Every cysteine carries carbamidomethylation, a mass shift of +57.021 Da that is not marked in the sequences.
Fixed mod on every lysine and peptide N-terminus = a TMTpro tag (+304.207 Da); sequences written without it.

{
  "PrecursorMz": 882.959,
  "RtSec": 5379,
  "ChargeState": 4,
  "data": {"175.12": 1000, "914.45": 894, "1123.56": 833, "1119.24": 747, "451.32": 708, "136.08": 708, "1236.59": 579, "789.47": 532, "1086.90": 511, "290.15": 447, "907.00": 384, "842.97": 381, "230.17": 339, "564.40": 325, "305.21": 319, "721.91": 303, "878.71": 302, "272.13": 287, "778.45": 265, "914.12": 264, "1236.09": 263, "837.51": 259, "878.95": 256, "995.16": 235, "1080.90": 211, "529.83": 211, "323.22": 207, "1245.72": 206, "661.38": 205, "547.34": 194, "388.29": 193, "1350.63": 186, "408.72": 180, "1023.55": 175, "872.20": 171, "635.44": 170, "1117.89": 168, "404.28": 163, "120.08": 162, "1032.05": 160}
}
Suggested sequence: LELELRPTGEIEQYSVSATYELQREDR, probable, 90%
Modifications: only the fixed ones; Elemental formula: C147[13C]7H247N39[15N]2O53; Share of listed intensity explained: 52%; Neutral mass: 3527.807 Da; Order not fixed by the main ion series: L1-E2, L3-E4, L5-R6, P7-E10, Y14-S15, V16-E21, L22-E25
Peak annotations: 175.12 -> y1, 290.15 -> y2, 408.72 -> y6 2+, 1236.09 -> y21 2+, 914.12 -> y23 3+, 547.34 -> b2, 789.47 -> b4, 529.83 -> b6 2+, 721.91 -> b10 2+, 778.45 -> b11 2+, 842.97 -> b12 2+, 907.00 -> b13 2+, 1032.05 -> b15 2+, 272.13 -> y2-H2O, 1350.63 -> y11-NH3, 1023.55 -> b15-NH3 2+, 878.71 -> parent-NH3 4+, 136.08 -> immonium Y, 305.21 -> intact tag, 878.95 -> parent-NH3 4+ isotope, 1236.59 -> y21 2+ isotope

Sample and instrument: Taxonomy: Homo sapiens. Protein cleavage by trypsin. These are HCD spectra acquired on Orbitrap Exploris 480.